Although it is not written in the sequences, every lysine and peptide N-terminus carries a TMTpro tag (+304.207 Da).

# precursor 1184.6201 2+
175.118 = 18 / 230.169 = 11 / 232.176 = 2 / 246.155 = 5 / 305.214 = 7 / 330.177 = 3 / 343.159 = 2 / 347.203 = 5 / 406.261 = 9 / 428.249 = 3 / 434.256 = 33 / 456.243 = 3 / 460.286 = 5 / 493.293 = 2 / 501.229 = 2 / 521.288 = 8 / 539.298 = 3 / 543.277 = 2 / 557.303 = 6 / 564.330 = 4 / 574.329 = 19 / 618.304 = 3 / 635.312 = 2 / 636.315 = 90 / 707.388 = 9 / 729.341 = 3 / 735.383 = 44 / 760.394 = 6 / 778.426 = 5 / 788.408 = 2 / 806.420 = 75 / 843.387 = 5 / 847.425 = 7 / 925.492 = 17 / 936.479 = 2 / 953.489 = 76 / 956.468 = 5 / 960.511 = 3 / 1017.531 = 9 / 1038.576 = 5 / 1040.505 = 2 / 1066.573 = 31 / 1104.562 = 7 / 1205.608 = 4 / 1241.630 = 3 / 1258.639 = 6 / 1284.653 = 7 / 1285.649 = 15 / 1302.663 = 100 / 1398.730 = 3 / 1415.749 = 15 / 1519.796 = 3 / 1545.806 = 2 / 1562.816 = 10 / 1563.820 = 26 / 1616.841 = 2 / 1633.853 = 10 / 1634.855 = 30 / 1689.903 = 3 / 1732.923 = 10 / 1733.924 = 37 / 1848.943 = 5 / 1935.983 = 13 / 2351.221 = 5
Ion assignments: 175.118 y1 +R | 246.155 y2 +A | 347.203 y3 +T | 460.286 y4 +L | 574.329 y5 +N | 760.394 y7 +GE | 847.425 y8 +S | 960.511 y9 +L | 1017.531 y10 +G | 1104.562 y11 +S | 1205.608 y12 +T | 1302.663 y13 +P | 1415.749 y14 +I | 1562.816 y15 +F | 1633.853 y16 +A | 1732.923 y17 +V | 434.256 b1 +E | 521.288 b2 +S | 636.315 b3 +D | 735.383 b4 +V | 806.420 b5 +A | 953.489 b6 +F | 1066.573 b7 +I | 330.177 y3-NH3 | 557.303 y5-NH3 | 1284.653 y13-H2O | 1398.730 y14-NH3 | 618.304 b3-H2O | 788.408 b5-H2O | 406.261 a1 | 493.293 a2 | 707.388 a4 | 778.426 a5 | 925.492 a6 | 1038.576 a7 | 343.159 internal PTSG | 456.243 internal PTSGL | 543.277 internal PTSGLS | 305.214 tag ion
Possible peptides:
- ESDVAFIPTSGLSGENLTAR 99%
Elemental formula: C96[13C]7H167N25[15N]2O36 | Precursor error: +0.6 ppm | From protein: HBS1-like protein (Hbs1l, Q69ZS7) | Location: 434-453 | Protein's organism: Mus musculus | Residues the ladder does not order: G14-E15

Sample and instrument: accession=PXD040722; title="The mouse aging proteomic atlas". Species: Mus musculus. For digestion, trypsin was used. The instrument was Orbitrap Fusion Lumos.